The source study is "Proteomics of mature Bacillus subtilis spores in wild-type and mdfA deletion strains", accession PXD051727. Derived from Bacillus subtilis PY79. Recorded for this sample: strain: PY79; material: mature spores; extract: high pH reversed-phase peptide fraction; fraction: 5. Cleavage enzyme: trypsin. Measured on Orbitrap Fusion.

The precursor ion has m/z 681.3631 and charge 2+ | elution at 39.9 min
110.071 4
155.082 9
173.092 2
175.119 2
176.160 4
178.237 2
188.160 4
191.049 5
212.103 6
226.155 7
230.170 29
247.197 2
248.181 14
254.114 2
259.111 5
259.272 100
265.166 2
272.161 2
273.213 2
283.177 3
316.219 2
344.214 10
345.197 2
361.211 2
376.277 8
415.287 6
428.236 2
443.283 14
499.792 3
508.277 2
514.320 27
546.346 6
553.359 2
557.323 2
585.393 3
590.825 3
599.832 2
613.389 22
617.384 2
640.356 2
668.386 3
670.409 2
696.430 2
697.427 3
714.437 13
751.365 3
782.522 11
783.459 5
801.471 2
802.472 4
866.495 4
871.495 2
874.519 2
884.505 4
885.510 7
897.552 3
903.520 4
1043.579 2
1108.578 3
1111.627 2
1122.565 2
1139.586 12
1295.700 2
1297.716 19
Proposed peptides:
* (+229.16)-M(+15.99)NAFYNK(+229.16) [0.80]
Neutral mass: 1360.712 Da
Ions assigned: 230.170 tag ion, 376.277 y1, 871.495 y5